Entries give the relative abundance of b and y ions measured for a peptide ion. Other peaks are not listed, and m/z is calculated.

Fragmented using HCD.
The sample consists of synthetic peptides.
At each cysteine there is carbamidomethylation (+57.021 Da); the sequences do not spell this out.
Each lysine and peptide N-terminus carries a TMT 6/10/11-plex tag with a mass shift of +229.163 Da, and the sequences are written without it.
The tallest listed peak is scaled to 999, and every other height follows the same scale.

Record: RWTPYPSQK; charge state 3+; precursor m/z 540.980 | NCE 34
1. 193.639 (I=50) "b1^2"
2. 252.671 (I=10) "y2^2"
3. 286.679 (I=40) "b2^2"
4. 296.187 (I=20) "y3^2"
5. 337.203 (I=150) "b3^2"
6. 344.713 (I=619) "y4^2"
7. 376.276 (I=380) "y1"
8. 385.729 (I=110) "b4^2"
9. 426.245 (I=20) "y5^2"
10. 467.261 (I=819) "b5^2"
11. 474.771 (I=30) "y6^2"
12. 504.334 (I=330) "y2"
13. 515.787 (I=170) "b6^2"
14. 525.295 (I=60) "y7^2"
15. 559.303 (I=130) "b7^2"
16. 572.351 (I=20) "b2"
17. 591.366 (I=609) "y3"
18. 623.333 (I=50) "b8^2"
19. 673.398 (I=60) "b3"
20. 688.419 (I=999) "y4"
21. 851.482 (I=60) "y5"
22. 933.514 (I=190) "b5"
23. 948.535 (I=70) "y6"

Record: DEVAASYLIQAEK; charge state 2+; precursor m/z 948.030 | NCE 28
1. 345.197 (I=350) "b1"
2. 376.276 (I=999) "y1"
3. 474.240 (I=529) "b2"
4. 505.318 (I=280) "y2"
5. 573.308 (I=579) "b3"
6. 576.355 (I=450) "y3"
7. 644.345 (I=460) "b4"
8. 704.414 (I=609) "y4"
9. 715.382 (I=579) "b5"
10. 802.414 (I=420) "b6"
11. 817.498 (I=390) "y5"
12. 965.478 (I=330) "b7"
13. 1078.562 (I=440) "b8"
14. 1093.646 (I=220) "y7"
15. 1180.677 (I=290) "y8"
16. 1191.646 (I=310) "b9"
17. 1251.715 (I=160) "y9"
18. 1319.704 (I=170) "b10"
19. 1322.752 (I=250) "y10"
20. 1421.820 (I=110) "y11"
21. 1519.784 (I=110) "b12"

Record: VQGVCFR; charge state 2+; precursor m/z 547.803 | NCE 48
1. 175.119 (I=689) "y1"
2. 322.187 (I=190) "y2"
3. 329.239 (I=470) "b1"
4. 457.297 (I=440) "b2"
5. 482.218 (I=100) "y3"
6. 514.319 (I=999) "b3"
7. 581.286 (I=40) "y4"
8. 613.387 (I=280) "b4"
9. 638.308 (I=110) "y5"
10. 766.366 (I=110) "y6"
11. 773.418 (I=60) "b5"

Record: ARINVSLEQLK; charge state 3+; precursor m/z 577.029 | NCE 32
1. 376.276 (I=999) "y1"
2. 435.772 (I=250) "b6^2"
3. 489.360 (I=749) "y2"
4. 492.314 (I=250) "b7^2"
5. 556.835 (I=999) "b8^2"
6. 617.418 (I=749) "y3"
7. 620.864 (I=749) "b9^2"
8. 677.406 (I=250) "b10^2"
9. 746.461 (I=500) "y4"

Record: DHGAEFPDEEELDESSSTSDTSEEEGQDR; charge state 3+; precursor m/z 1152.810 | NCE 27
1. 175.119 (I=170) "y1"
2. 290.146 (I=170) "y2"
3. 370.182 (I=90) "b5^2"
4. 475.226 (I=350) "y4"
5. 482.256 (I=90) "b2"
6. 549.756 (I=170) "b8^2"
7. 604.269 (I=170) "y5"
8. 610.315 (I=140) "b4"
9. 614.278 (I=250) "b9^2"
10. 678.799 (I=340) "b10^2"
11. 733.311 (I=250) "y6"
12. 739.357 (I=300) "b5"
13. 743.320 (I=999) "b11^2"
14. 799.862 (I=320) "b12^2"
15. 857.376 (I=759) "b13^2"
16. 886.426 (I=769) "b6"
17. 921.897 (I=799) "b14^2"
18. 949.386 (I=250) "y8"
19. 965.413 (I=430) "b15^2"
20. 1008.929 (I=120) "b16^2"
21. 1165.460 (I=220) "y10"
22. 1203.998 (I=160) "b20^2"
23. 1227.548 (I=130) "b9"
24. 1252.492 (I=340) "y11"
25. 1353.540 (I=190) "y12"
26. 1440.572 (I=180) "y13"
27. 1527.604 (I=220) "y14"
28. 1858.706 (I=110) "y17"

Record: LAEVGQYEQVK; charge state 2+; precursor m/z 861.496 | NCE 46
1. 343.254 (I=919) "b1"
2. 376.276 (I=410) "y1"
3. 414.291 (I=739) "b2"
4. 475.344 (I=160) "y2"
5. 543.334 (I=999) "b3"
6. 603.403 (I=60) "y3"
7. 642.402 (I=190) "b4"
8. 699.424 (I=190) "b5"
9. 732.445 (I=40) "y4"
10. 827.482 (I=150) "b6"
11. 895.509 (I=20) "y5"
12. 990.546 (I=30) "b7"
13. 1119.588 (I=20) "b8"

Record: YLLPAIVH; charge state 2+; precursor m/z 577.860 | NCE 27
1. 156.077 (I=999) "y1"
2. 255.145 (I=360) "y2"
3. 368.229 (I=30) "y3"
4. 393.234 (I=30) "b1"
5. 506.318 (I=60) "b2"
6. 536.319 (I=40) "y5"
7. 619.402 (I=300) "b3"
8. 787.492 (I=290) "b5"
9. 900.576 (I=390) "b6"
10. 999.644 (I=440) "b7"

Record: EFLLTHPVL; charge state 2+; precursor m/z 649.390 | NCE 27
1. 231.170 (I=40) "y2"
2. 328.223 (I=959) "y3"
3. 359.213 (I=30) "b1"
4. 465.282 (I=100) "y4"
5. 485.782 (I=609) "b6^2"
6. 506.281 (I=20) "b2"
7. 534.308 (I=150) "b7^2"
8. 566.330 (I=30) "y5"
9. 583.842 (I=999) "b8^2"
10. 619.365 (I=60) "b3"
11. 732.449 (I=130) "b4"
12. 833.497 (I=440) "b5"
13. 939.566 (I=10) "y8"
14. 970.556 (I=639) "b6"

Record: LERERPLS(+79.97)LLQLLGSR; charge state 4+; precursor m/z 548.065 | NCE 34
1. 175.119 (I=150) "y1"
2. 216.632 (I=110) "y4^2"
3. 262.151 (I=50) "y2"
4. 273.174 (I=30) "y5^2"
5. 305.185 (I=30) "b5^3"
6. 314.703 (I=60) "b3^2"
7. 319.172 (I=889) "y3"
8. 337.203 (I=30) "y6^2"
9. 343.254 (I=10) "b1"
10. 375.231 (I=150) "b7^3"
11. 379.224 (I=30) "b4^2"
12. 430.897 (I=30) "b8^3"
13. 432.257 (I=999) "y4"
14. 457.274 (I=160) "b5^2"
15. 468.592 (I=40) "b9^3"
16. 472.297 (I=50) "b2"
17. 505.801 (I=20) "b6^2"
18. 506.287 (I=210) "b10^3"
19. 545.341 (I=969) "y5"
20. 548.973 (I=619) "b11^3"
21. 562.343 (I=50) "b7^2"
22. 573.321 (I=40) "y14^3"
23. 586.667 (I=130) "b12^3"
24. 624.362 (I=30) "b13^3"
25. 638.855 (I=20) "y11^2"
26. 673.399 (I=569) "y6"
27. 702.384 (I=50) "b9^2"
28. 758.926 (I=130) "b10^2"
29. 786.483 (I=160) "y7"
30. 822.955 (I=130) "b11^2"
31. 879.497 (I=40) "b12^2"
32. 899.567 (I=80) "y8"

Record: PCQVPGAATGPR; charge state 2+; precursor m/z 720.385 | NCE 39
1. 175.119 (I=759) "y1"
2. 272.172 (I=180) "y2"
3. 329.193 (I=160) "y3"
4. 430.241 (I=120) "y4"
5. 487.254 (I=270) "b2"
6. 615.312 (I=919) "b3"
7. 714.381 (I=939) "b4"
8. 726.389 (I=999) "y8"
9. 825.458 (I=230) "y9"
10. 868.455 (I=180) "b6"
11. 953.516 (I=160) "y10"
12. 1010.529 (I=180) "b8"
13. 1113.547 (I=160) "y11"
14. 1265.651 (I=180) "b11"

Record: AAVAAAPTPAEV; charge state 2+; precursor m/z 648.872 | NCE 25
1. 247.129 (I=90) "y2"
2. 318.166 (I=20) "y3"
3. 372.244 (I=20) "b2"
4. 415.219 (I=789) "y4"
5. 471.313 (I=50) "b3"
6. 542.350 (I=110) "b4"
7. 613.319 (I=130) "y6"
8. 613.387 (I=210) "b5"
9. 684.424 (I=999) "b6"
10. 781.477 (I=10) "b7"
11. 882.525 (I=889) "b8"
12. 1050.615 (I=60) "b10"